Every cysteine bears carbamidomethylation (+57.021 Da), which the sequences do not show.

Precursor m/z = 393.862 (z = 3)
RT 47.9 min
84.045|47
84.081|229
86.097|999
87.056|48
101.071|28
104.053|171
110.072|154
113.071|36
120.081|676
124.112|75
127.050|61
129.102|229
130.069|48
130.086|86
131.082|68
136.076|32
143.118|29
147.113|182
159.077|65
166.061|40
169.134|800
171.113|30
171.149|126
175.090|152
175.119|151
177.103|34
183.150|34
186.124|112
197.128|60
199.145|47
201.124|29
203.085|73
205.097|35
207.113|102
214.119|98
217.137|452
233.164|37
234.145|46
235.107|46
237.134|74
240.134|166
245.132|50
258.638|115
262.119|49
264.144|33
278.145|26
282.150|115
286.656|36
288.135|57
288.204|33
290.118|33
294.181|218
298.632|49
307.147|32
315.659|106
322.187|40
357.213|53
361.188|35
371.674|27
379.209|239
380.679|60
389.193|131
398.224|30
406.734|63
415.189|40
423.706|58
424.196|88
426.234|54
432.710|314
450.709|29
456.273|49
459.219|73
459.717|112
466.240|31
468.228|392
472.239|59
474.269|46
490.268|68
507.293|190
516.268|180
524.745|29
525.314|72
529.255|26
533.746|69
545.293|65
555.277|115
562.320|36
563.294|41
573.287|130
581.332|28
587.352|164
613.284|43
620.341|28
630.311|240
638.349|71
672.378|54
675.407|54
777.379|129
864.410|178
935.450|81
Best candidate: LMASFNHGFR (0.99)
PTMs: none
Theoretical neutral mass: 1178.5655 Da
Matched intensity: 55%
Cleavages seen: 9 of 9
Stretches of unproven order: none
Matched peaks: Imm-L/I 86.097 | Imm-F 120.081 | a2 217.137 | y8++ 468.228 | y7++ 432.710 | y5 630.311 | y3 379.209 | y4 516.268 | y7 864.410 | Imm-M 104.053 | Imm-H 110.072 | internal MA-CO 175.090 | y1 175.119 | y6++ 389.193 | y6 777.379 | y4++ 258.638 | y8-NH3++ 459.717 | y5++ 315.659 | internal SF-CO 207.113 | y7-NH3++ 424.196 | y8 935.450 | internal MA 203.085 | y8-H2O++ 459.219 | y9++ 533.746 | internal AS-CO 131.082 | internal AS 159.077 | y6-NH3++ 380.679 | y7-H2O++ 423.706 | b2 245.132 | internal FN 262.119 | Imm-N 87.056 | internal SF 235.107 | y5-NH3 613.284 | y2 322.187 | internal GF 205.097 | internal GF-CO 177.103 | internal MAS 290.118 | y5-NH3++ 307.147 | y9-H2O++ 524.745

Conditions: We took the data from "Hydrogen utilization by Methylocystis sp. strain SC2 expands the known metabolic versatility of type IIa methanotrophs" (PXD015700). The biological material was derived from Methylocystis hydrogenophila. Sample details: strain: SC2; material: cells. Enzymatic digestion was performed using trypsin. Data acquired on Q Exactive.